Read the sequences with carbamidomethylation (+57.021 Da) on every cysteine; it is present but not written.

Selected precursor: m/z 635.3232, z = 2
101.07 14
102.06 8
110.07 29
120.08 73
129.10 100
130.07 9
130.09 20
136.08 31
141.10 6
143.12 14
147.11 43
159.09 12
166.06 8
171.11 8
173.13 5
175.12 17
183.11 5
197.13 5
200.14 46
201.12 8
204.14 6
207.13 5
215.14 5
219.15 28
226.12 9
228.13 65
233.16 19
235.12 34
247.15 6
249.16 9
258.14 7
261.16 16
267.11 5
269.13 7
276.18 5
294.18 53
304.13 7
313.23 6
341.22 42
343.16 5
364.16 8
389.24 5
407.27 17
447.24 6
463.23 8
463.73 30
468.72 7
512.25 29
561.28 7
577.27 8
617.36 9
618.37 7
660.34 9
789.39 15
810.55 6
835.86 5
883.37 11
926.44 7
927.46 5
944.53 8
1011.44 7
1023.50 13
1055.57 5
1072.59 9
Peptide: VFPHEVNWNK
Conf.: confident, 99%
Molecular formula: C60H84N16O15 | Monoisotopic mass: 1268.6302 Da | Matched intensity: 46% | From protein: General transcription factor 3C polypeptide 1 (GTF3C1, Q12789) | Measured neutral mass: 1268.632 Da | Order not fixed by the main ion series: V1-F2
What each peak is: 147.11 = y1+, 261.16 = y2+, 447.24 = y3+, 561.28 = y4+, 660.34 = y5+, 789.39 = y6+, 926.44 = y7+, 463.73 = y7++, 1023.50 = y8+, 512.25 = y8++, 247.15 = b2+, 129.10 = y1-H2O+, 130.09 = y1-NH3+, 577.27 = y9-NH3++, 219.15 = a2+, 343.16 = internal EVN, 364.16 = internal PHE, 463.23 = internal PHEV, 102.06 = Imm-E, 110.07 = Imm-H, 120.08 = Imm-F, 159.09 = Imm-W

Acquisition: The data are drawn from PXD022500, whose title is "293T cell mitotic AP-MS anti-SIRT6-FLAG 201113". Sample origin: Homo sapiens. The sample: strain: HEK293T; material: cells; treatment: paclitaxel (mitotic arrest); time: mitosis; medium: DMEM with 10% fetal bovine serum; extract: anti-FLAG immunoprecipitation, in-gel digest. The peptides result from digestion with trypsin. Fragmentation was carried out by HCD, with Q Exactive HF as the instrument.